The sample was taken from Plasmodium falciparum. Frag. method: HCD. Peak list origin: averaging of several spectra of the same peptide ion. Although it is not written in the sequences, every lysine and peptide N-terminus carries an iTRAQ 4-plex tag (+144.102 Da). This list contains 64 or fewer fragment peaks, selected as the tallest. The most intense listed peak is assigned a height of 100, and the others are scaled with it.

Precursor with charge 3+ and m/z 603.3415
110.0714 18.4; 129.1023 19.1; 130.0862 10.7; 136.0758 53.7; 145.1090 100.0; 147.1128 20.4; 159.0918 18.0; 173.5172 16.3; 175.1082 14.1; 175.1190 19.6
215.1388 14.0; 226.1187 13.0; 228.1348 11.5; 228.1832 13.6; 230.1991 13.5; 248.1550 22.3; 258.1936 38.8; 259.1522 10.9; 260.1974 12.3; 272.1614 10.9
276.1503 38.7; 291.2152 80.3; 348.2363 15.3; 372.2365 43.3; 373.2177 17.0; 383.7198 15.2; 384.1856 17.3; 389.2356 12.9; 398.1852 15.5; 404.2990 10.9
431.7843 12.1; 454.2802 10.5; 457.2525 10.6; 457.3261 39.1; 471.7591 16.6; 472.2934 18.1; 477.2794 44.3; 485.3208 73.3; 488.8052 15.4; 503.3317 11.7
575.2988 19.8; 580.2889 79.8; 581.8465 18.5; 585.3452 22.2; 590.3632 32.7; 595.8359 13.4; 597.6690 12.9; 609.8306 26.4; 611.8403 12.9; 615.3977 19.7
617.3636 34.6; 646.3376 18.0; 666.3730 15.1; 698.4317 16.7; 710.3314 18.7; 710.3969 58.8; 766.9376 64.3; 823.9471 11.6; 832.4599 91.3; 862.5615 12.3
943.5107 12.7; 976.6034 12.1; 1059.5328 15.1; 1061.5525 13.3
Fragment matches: y1+ (291.22), y3+ (477.28), y4+ (590.36), y5+ (862.56), y5++ (431.78), y6+ (976.60), y6++ (488.81), y7++ (581.85), y8++ (617.36), y10++ (710.40), y11++ (766.94), b1+ (276.15), b2+ (389.24), b4+ (575.30), b5+ (646.34), b8++ (609.83), b9++ (666.37), a1+ (248.16), precursor-NH3+++ (597.67), Imm-W (159.09), intact tag (145.11)
Candidate sequences:
1) MIGEAWNKLGEK | secure
Mods: only the fixed ones | Calculated monoisotopic mass: 1807.0028 Da